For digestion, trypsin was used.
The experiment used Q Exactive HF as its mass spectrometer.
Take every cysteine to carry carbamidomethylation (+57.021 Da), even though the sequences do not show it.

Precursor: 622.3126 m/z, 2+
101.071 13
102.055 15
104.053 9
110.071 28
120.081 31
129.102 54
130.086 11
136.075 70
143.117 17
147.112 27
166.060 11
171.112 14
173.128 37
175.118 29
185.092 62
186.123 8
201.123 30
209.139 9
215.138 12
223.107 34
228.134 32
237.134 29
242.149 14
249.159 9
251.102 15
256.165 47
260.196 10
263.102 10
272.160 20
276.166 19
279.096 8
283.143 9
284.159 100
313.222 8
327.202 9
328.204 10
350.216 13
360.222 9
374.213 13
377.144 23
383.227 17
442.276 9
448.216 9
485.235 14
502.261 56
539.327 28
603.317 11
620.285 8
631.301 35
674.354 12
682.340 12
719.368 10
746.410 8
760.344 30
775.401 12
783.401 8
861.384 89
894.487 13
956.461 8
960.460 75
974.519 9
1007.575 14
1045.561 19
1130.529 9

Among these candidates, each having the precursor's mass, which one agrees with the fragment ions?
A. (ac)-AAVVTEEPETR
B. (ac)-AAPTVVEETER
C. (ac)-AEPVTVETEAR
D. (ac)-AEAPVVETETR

Answer: A

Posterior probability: 99%
Peak assignments: 175.118 y1, 276.166 y2, 502.261 y4, 631.301 y5, 760.344 y6, 861.384 y7, 960.460 y8, 185.092 b2, 284.159 b3, 383.227 b4, 485.235 y4-NH3, 256.165 a3, 102.055 imm(E)